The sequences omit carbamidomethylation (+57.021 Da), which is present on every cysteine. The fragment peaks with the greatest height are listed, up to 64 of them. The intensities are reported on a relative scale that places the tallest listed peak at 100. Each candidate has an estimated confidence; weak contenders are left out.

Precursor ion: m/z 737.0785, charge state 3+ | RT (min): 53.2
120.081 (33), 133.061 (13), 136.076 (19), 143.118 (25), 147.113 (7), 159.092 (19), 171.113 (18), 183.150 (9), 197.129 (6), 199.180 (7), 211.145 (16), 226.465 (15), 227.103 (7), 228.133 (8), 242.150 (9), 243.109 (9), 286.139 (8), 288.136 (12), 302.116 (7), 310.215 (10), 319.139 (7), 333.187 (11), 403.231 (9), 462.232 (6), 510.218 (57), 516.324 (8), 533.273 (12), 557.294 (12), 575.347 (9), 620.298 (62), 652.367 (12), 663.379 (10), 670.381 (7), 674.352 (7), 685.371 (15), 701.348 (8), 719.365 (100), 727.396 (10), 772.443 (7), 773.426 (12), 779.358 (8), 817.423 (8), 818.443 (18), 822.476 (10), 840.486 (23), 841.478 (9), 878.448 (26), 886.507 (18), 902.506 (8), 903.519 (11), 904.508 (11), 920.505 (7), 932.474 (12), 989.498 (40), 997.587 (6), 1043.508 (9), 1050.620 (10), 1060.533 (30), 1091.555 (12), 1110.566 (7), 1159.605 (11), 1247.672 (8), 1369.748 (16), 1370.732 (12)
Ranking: {"AVASLDLGLPLVAGNVVSAEGTR": "99%"}
PTMs: none
Molecular formula: C96H165N27O32
Monoisotopic mass: 2208.2114 Da
Share of listed intensity explained: 56%
Backbone bonds with an ion: 16 of 22
Measured neutral mass: 2208.214 Da
Stretches of unproven order: A1-V2, S4-D6, P10-L11, G21-R23
Ions assigned:
120.081 33 none
133.061 13 none
136.076 19 none
143.118 25 a2
147.113 7 none
159.092 19 none
171.113 18 b2
183.150 9 internal LP-CO
197.129 6 none
199.180 7 none
211.145 16 internal LP
226.465 15 none
227.103 7 none
228.133 8 internal VAG
242.150 9 b3
243.109 9 internal AGN
286.139 8 internal DLG
288.136 12 none
302.116 7 none
310.215 10 internal PLV
319.139 7 none
333.187 11 y3
403.231 9 none
462.232 6 y4
510.218 57 none
516.324 8 none
533.273 12 y5
557.294 12 b6
575.347 9 none
620.298 62 y6
652.367 12 b7-H2O
663.379 10 none
670.381 7 b7
674.352 7 none
685.371 15 y14++
701.348 8 y7-H2O
719.365 100 y7
727.396 10 b8
772.443 7 none
773.426 12 none
779.358 8 none
817.423 8 none
818.443 18 y8
822.476 10 b9-H2O
840.486 23 b9
841.478 9 none
878.448 26 none
886.507 18 none
902.506 8 none
903.519 11 none
904.508 11 none
920.505 7 none
932.474 12 y9
989.498 40 y10
997.587 6 none
1043.508 9 y11-NH3
1050.620 10 b11
1060.533 30 y11
1091.555 12 none
1110.566 7 none
1159.605 11 y12
1247.672 8 none
1369.748 16 y14
1370.732 12 none

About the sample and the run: Sample details: organism: Mycobacterium smegmatis; material: cell lysate immunoprecipitate; treatment: anti-FLAG pull-down; time: 12 h growth. The digest was prepared with trypsin. Tandem mass spectra were obtained on orbitrap by means of HCD fragmentation.